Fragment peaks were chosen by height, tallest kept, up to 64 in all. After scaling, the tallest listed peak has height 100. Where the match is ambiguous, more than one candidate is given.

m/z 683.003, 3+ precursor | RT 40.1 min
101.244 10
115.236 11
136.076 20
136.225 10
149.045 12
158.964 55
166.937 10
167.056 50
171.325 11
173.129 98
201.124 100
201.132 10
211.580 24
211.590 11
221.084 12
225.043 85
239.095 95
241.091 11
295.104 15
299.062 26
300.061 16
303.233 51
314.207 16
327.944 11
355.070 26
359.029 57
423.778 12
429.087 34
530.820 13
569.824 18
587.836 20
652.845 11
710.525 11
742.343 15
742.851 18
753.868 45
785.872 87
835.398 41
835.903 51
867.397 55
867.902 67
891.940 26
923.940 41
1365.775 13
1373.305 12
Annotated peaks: 742.34 y13(2+) | 785.87 y14(2+) +S | 867.40 y15(2+) +Y | 923.94 y16(2+) +L | 201.12 b2 +SL | 314.21 b3 +L | 835.90 b15(2+) | 753.87 y14-CH4SO(2+) | 835.40 y15-CH4SO(2+) | 891.94 y16-CH4SO(2+) | 173.13 a2 | 136.08 Imm-Y | 742.85 y13(2+) 13C | 867.90 y15(2+) 13C
Best candidate: SLLYSDVTRPGGNM[Oxidation]YTTR (90%)
Formula: C87H139N25O30S; Monoisotopic mass: 2045.9840 Da; Bonds covered: 5 of 17; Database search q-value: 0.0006

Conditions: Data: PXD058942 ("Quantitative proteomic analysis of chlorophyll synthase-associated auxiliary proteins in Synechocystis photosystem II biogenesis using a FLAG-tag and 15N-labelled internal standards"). The biological material was derived from Synechocystis sp. PCC 6803. For digestion, trypsin was used. The experiment used Q Exactive HF as its mass spectrometer.